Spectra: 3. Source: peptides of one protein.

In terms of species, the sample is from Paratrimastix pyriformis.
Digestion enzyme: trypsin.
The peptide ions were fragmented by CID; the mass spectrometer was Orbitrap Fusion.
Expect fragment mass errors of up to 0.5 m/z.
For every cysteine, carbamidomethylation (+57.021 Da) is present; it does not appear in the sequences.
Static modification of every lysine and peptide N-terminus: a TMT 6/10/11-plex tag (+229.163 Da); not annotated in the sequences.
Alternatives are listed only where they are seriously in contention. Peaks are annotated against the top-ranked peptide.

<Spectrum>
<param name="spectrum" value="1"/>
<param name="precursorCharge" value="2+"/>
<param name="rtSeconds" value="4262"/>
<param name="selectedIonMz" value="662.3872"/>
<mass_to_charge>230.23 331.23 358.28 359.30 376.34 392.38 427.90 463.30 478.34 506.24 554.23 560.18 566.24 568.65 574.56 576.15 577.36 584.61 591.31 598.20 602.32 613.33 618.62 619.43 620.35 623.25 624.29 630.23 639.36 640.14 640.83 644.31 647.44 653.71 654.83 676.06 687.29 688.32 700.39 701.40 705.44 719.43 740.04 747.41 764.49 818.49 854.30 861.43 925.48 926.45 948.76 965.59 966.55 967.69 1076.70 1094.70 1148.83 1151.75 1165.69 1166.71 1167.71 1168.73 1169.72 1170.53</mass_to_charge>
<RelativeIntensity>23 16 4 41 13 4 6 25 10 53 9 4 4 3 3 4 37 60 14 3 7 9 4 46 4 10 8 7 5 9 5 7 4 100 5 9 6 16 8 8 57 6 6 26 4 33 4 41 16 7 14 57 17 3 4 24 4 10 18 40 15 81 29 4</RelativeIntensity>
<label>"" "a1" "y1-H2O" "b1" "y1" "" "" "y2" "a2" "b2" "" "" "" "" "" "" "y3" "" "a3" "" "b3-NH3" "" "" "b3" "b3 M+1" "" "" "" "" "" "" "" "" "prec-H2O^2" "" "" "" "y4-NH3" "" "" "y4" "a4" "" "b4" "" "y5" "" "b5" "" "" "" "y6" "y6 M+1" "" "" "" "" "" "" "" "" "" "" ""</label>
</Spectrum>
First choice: EFIQNSK - 99%

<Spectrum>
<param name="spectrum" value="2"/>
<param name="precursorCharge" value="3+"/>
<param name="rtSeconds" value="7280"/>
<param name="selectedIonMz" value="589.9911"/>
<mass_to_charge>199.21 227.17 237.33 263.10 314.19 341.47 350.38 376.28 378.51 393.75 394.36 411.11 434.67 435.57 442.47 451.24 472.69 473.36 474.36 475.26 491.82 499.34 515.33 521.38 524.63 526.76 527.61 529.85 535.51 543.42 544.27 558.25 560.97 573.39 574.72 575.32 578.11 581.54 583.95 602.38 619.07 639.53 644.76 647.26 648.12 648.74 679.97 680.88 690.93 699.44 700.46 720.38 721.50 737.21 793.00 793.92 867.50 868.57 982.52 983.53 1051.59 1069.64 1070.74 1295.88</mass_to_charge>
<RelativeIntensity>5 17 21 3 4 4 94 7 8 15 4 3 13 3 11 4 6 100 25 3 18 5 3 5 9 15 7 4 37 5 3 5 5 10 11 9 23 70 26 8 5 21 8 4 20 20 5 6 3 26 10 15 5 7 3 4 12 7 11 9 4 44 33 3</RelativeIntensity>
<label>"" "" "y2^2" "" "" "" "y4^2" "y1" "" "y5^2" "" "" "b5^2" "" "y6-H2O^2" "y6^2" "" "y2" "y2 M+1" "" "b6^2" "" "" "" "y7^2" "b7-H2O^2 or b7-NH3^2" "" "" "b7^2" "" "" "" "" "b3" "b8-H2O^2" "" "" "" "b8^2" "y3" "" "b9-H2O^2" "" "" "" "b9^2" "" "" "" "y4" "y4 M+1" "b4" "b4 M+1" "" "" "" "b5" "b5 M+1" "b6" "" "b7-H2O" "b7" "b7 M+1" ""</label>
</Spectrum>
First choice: ITEFFDSPEPK - 99%

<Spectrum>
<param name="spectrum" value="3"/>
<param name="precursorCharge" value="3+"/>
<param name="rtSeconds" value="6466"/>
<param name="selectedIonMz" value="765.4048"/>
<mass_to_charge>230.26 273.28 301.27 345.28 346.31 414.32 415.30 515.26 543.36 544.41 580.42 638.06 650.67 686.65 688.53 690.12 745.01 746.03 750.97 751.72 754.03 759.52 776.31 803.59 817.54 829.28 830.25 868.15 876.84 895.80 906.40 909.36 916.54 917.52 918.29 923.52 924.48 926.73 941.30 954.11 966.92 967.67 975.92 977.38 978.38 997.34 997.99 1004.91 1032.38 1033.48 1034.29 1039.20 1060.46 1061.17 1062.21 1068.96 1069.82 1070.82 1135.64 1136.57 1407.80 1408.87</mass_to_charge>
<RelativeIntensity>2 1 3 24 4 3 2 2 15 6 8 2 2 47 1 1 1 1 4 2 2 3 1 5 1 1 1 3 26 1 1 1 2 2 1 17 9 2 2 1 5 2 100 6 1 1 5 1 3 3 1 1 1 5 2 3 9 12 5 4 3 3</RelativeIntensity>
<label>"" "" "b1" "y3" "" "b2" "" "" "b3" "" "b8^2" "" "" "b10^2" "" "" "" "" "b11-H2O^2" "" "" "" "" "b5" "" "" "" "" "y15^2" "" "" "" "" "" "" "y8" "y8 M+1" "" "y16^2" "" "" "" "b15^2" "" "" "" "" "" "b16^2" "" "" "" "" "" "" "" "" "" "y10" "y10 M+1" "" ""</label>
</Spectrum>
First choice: ALEPYLSRPDFNTTDIGR - 99%

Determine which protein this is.
Dynein heavy chain 17 (PAPYR_7802, A0ABQ8UEL3).